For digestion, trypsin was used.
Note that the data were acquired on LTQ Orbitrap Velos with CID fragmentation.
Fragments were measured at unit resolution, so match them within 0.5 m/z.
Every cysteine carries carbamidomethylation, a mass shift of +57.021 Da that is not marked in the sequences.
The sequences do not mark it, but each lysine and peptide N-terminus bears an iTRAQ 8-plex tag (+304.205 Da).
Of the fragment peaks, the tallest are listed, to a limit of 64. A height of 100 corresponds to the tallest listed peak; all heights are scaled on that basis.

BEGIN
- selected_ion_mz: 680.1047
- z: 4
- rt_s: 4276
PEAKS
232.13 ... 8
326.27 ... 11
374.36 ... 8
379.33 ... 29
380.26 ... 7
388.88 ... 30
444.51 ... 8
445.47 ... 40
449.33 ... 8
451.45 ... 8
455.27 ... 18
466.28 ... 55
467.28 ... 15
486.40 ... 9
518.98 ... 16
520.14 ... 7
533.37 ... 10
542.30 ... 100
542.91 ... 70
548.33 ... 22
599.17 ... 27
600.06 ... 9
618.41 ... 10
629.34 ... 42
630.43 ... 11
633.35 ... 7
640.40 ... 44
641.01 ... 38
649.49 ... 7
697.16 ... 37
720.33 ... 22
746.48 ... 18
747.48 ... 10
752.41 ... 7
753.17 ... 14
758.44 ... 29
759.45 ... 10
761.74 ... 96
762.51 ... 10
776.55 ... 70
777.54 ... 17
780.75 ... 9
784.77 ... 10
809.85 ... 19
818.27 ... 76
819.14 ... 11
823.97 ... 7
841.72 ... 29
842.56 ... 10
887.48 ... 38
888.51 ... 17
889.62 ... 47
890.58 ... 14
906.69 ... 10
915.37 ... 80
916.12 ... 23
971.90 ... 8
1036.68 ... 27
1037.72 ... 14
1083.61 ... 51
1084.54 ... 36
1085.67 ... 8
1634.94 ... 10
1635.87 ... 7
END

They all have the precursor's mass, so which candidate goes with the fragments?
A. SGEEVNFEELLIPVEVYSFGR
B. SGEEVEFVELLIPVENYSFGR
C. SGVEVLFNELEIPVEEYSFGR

C, which is SGVEVLFNELEIPVEEYSFGR.

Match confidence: near certain
Fragment annotation: y2+ at 232.13, y3+ at 379.33, y3+ isotope at 380.26, b5++ at 388.88, y7++ at 444.51, b6++ at 445.47, b2+ at 449.33, y4+ at 466.28, y4+ isotope at 467.28, b7++ at 518.98, y9++ at 542.30, b3+ at 548.33, y10++ at 599.17, y5+ at 629.34, y5+ isotope at 630.43, b9++ at 640.40, a4+ at 649.49, b10++ at 697.16, y12++ at 720.33, b11-H2O++ at 752.41, y6+ at 758.44, y6+ isotope at 759.45, b11++ at 761.74, b5+ at 776.55, b5+ isotope at 777.54, y13++ at 784.77, b12++ at 818.27, y14++ at 841.72, y7+ at 887.48, y7+ isotope at 888.51, b6+ at 889.62, b6+ isotope at 890.58, y15++ at 915.37, y16++ or b15-H2O++ at 971.90, b7+ at 1036.68, b7+ isotope at 1037.72, y9+ at 1083.61, y9+ isotope at 1084.54, b12+ at 1634.94, b12+ isotope at 1635.87